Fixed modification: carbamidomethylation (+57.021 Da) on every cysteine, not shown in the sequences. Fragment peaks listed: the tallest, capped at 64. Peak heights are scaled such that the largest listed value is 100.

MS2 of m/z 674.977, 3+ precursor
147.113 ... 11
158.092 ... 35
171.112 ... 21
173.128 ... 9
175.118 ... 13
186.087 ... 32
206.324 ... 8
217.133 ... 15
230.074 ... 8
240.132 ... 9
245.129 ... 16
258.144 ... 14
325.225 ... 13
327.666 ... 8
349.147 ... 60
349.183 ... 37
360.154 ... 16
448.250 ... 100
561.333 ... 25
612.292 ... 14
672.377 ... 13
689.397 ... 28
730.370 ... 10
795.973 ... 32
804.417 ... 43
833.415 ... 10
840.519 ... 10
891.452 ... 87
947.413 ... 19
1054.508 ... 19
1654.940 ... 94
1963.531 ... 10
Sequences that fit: {"NAYFPFDNYSDQIVSSR": "99%"}
PTMs: none
Elemental formula: C91H127N23O30
Calculated mass: 2021.9119 Da
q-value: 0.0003
Protein's organism: Flavobacterium johnsoniae
Precursor neutral mass: 2021.909 Da
Peak labels:
147.113 ... 11 n/a
158.092 ... 35 a_2
171.112 ... 21 n/a
173.128 ... 9 n/a
175.118 ... 13 y_1
186.087 ... 32 b_2
206.324 ... 8 n/a
217.133 ... 15 n/a
230.074 ... 8 int DN
240.132 ... 9 n/a
245.129 ... 16 y_2-NH3
258.144 ... 14 n/a
325.225 ... 13 n/a
327.666 ... 8 n/a
349.147 ... 60 b_3
349.183 ... 37 y_3
360.154 ... 16 int PFD
448.250 ... 100 y_4
561.333 ... 25 y_5
612.292 ... 14 n/a
672.377 ... 13 y_6-NH3
689.397 ... 28 y_6
730.370 ... 10 n/a
795.973 ... 32 n/a
804.417 ... 43 y_7
833.415 ... 10 n/a
840.519 ... 10 n/a
891.452 ... 87 y_8
947.413 ... 19 n/a
1054.508 ... 19 y_9
1654.940 ... 94 n/a
1963.531 ... 10 n/a

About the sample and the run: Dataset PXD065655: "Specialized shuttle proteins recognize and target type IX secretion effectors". Material from Flavobacterium johnsoniae was analysed. Peptides were generated by digestion with trypsin. The mass spectrometer used for acquisition was Q Exactive Plus. Note that fragments of known charge are reported as if singly charged.